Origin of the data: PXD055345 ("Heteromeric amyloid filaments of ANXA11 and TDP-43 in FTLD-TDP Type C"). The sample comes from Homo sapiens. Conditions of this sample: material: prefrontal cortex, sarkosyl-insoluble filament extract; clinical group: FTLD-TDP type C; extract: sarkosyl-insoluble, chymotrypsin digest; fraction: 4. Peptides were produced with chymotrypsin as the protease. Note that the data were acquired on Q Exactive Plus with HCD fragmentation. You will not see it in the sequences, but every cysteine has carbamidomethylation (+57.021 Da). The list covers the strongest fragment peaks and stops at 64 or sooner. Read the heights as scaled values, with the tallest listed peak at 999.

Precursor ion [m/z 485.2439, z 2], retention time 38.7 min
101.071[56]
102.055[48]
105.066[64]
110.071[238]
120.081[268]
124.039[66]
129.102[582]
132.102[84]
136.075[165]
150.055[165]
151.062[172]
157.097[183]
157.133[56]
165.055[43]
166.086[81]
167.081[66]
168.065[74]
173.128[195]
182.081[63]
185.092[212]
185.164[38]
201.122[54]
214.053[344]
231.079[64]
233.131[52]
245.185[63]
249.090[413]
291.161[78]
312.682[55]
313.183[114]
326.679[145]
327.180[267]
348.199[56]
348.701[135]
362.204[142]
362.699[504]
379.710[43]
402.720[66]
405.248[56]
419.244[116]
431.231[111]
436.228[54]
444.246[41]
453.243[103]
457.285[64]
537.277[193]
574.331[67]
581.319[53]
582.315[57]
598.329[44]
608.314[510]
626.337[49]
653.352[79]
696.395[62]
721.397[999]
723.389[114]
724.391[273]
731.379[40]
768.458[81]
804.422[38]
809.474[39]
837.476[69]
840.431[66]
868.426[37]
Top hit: TM(ox)LATRNF (very high)
Formula: C41H68N12O13S
Calculated mass: 968.4750 Da
Error: -1.8 ppm
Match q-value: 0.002
Measured neutral mass: 968.473 Da
Order not shown by the fragments: R6-N7
Fragment matches: immonium F = 120.081, y1 = 166.086, b2-CH4SO = 185.092, b2-H2O = 231.079, b2 = 249.090, y3 = 436.228, parent-CH4SO++ = 453.243, y4 = 537.277, y5 = 608.314, y6 = 721.397, y7 = 868.426